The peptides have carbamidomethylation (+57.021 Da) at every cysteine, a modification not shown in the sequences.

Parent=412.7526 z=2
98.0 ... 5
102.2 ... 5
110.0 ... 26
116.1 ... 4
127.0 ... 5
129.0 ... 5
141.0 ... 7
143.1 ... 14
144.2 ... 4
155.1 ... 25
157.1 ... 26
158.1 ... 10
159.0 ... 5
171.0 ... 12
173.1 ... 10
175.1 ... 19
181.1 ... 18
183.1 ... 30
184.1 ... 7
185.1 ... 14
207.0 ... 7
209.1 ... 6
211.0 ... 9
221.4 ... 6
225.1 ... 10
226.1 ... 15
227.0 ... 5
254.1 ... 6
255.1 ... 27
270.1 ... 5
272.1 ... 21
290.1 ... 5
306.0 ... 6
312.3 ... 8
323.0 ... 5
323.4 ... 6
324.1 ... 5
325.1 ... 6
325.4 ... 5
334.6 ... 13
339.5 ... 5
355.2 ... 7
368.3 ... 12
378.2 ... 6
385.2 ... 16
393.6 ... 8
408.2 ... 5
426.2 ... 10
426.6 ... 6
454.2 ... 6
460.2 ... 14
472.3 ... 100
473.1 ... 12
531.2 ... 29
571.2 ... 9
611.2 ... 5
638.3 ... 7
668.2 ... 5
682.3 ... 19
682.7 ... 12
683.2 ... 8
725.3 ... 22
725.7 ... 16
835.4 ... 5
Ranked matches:
#1 VGPVSLPR | possible, 60%
#2 AAPLSLPR | unlikely, 35%
More than one sequence is compatible with the scan.
Identified fragments, taking the likeliest candidate: 157.1 [b2]; 175.1 [y1]; 226.1 [a3]; 255.1 [y2-NH3]; 272.1 [y2]; 334.6 [y6 2+]; 368.3 [y3-NH3]; 385.2 [y3]; 454.2 [y4-H2O]; 472.3 [y4]; 473.1 [y4 M+1]; 571.2 [y5]; 725.3 [y7]

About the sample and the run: Protease used: trypsin. Note that fragmentation was by HCD. MS2 resolution: low (0.5 m/z tolerance).